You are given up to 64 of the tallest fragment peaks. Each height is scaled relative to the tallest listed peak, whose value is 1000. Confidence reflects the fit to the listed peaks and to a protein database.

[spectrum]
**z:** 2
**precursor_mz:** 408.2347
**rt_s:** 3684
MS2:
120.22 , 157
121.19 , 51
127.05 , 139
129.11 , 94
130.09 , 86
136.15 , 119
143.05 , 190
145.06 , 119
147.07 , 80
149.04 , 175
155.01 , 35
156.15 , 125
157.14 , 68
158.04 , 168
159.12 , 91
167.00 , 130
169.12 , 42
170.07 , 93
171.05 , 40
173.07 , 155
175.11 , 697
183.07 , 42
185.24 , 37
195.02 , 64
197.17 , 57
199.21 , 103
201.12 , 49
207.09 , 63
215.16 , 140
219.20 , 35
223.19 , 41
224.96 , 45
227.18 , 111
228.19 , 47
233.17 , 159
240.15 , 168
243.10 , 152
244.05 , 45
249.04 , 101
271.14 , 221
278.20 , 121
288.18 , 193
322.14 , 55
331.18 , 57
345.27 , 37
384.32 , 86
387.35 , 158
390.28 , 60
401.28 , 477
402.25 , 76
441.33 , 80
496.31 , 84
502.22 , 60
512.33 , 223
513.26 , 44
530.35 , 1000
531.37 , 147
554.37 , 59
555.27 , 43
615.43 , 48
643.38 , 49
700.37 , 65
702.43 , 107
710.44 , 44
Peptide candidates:
1. DGLELLR [very high, 99%]
Elemental formula: C35H62N10O12 | Calculated monoisotopic mass: 814.4549 Da | Precursor mass error: -0.0 ppm | Bonds covered: 6 of 6 | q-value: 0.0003 | Species: Mycolicibacterium smegmatis | Measured neutral mass: 814.455 Da | Residues the ladder does not order: none
What each peak is: y1 (175.11) | y2 (288.18) | y3 (401.28) | y4 (530.35) | y5 (643.38) | y6 (700.37) | b2 (173.07) | y1-NH3 (158.04) | y2-NH3 (271.14) | y4-H2O (512.33) | b2-H2O (155.01) | a2 (145.06) | y3 isotope (402.25) | y4 isotope (531.37)

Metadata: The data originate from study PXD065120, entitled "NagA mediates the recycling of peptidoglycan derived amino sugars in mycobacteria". Sample origin: Mycolicibacterium smegmatis. Proteins were cut into peptides with trypsin. Instrument for these spectra: Orbitrap Fusion. Fragment tolerance: 0.5 m/z.